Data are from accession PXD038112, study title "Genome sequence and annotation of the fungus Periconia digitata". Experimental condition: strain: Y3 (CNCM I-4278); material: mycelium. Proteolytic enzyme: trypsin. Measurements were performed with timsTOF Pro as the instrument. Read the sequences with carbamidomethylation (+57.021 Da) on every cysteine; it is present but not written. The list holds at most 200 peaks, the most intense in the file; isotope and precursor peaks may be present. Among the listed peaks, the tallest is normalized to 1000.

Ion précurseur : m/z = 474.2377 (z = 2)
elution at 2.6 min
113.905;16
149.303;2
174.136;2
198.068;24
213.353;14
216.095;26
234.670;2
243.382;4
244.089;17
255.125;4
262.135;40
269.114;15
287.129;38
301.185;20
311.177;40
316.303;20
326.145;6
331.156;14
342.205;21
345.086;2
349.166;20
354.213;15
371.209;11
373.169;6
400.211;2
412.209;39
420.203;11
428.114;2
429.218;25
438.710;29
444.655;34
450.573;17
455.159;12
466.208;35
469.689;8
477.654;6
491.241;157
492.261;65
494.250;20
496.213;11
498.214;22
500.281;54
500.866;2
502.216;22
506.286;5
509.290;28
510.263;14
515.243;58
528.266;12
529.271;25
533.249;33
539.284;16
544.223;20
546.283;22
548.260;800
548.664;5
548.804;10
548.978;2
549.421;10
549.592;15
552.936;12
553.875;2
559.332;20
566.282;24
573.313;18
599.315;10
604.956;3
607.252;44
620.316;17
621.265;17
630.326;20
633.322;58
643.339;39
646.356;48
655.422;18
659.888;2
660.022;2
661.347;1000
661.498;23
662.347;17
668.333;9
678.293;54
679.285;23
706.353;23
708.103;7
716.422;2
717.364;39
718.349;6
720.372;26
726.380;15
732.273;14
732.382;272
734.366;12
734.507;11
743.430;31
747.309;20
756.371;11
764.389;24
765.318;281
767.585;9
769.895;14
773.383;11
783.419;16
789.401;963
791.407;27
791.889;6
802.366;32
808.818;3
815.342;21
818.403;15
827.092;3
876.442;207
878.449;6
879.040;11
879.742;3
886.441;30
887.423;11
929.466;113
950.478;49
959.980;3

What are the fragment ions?
262.135 = y2, 349.166 = y3, 420.203 = y4, 491.241 = y5, 548.260 = y6, 661.347 = y7, 732.382 = y8, 789.401 = y9, 876.442 = y10, 216.095 = b3, 287.129 = b4, 400.211 = b5, 528.266 = b7, 599.315 = b8, 331.156 = y3-H2O, 643.339 = y7-H2O, 510.263 = b7-H2O, 668.333 = b9-H2O, 662.347 = y7+i

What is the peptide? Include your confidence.
ASGALGAASDK, confident

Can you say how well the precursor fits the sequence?
That is an error of -11.7 ppm, since the calculated m/z is 474.2433.

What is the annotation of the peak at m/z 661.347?
m/z: 661.347 | Ion: y7 | Description: the last 7 residues (LGAASDK), charge 1+

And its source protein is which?
Uncharacterized protein (PDIGIT_LOCUS6046, A0A9W4UDH4), residues 61 to 71.

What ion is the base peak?
The identity of the m/z 661.347 peak is y7: the last 7 residues (LGAASDK), charge 1+.